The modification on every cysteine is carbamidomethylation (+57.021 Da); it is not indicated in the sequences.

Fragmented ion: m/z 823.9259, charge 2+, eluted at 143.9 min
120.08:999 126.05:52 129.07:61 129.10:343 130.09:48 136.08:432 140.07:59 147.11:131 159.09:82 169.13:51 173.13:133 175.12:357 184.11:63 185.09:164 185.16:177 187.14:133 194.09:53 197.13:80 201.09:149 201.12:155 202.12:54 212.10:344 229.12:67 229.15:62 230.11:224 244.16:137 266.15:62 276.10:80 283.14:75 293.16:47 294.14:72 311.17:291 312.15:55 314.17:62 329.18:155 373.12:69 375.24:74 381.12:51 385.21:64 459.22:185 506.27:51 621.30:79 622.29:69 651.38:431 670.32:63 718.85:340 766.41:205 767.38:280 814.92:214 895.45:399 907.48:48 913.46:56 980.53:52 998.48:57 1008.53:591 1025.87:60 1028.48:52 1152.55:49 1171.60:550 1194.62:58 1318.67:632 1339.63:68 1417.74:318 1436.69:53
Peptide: QTVFYLEDYLTVR (99%)
Modified residues: none
Formula: C77H115N17O23
Share of listed intensity explained: 65%
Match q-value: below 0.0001
Taxon: Mus musculus
Order not shown by the fragments: Q1-T2, Y9-L10, T11-V12
Marked peaks:
120.08 999 imm(F)
126.05 52 unassigned
129.07 61 unassigned
129.10 343 unassigned
130.09 48 unassigned
136.08 432 imm(Y)
140.07 59 unassigned
147.11 131 unassigned
159.09 82 unassigned
169.13 51 unassigned
173.13 133 internal-TV-CO
175.12 357 y1
184.11 63 unassigned
185.09 164 unassigned
185.16 177 unassigned
187.14 133 unassigned
194.09 53 unassigned
197.13 80 unassigned
201.09 149 unassigned
201.12 155 internal-TV
202.12 54 a2
212.10 344 b2-H2O
229.12 67 unassigned
229.15 62 unassigned
230.11 224 b2
244.16 137 unassigned
266.15 62 unassigned
276.10 80 unassigned
283.14 75 unassigned
293.16 47 unassigned
294.14 72 unassigned
311.17 291 b3-H2O
312.15 55 b3-NH3
314.17 62 unassigned
329.18 155 b3
373.12 69 unassigned
375.24 74 y3
381.12 51 unassigned
385.21 64 unassigned
459.22 185 b4-NH3
506.27 51 unassigned
621.30 79 b5-H2O
622.29 69 b5-NH3
651.38 431 y5
670.32 63 unassigned
718.85 340 unassigned
766.41 205 y6
767.38 280 unassigned
814.92 214 precursor-H2O²⁺
895.45 399 y7
907.48 48 unassigned
913.46 56 unassigned
980.53 52 unassigned
998.48 57 unassigned
1008.53 591 y8
1025.87 60 unassigned
1028.48 52 unassigned
1152.55 49 unassigned
1171.60 550 y9
1194.62 58 unassigned
1318.67 632 y10
1339.63 68 unassigned
1417.74 318 y11
1436.69 53 unassigned

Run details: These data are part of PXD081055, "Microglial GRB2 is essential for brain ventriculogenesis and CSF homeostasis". Organism(s): Mus musculus. Sample details: material: whole brain; genotype: wild type (Grb2 fl/fl control). Cleavage enzyme: trypsin. Run on Q Exactive Plus, fragmented with HCD.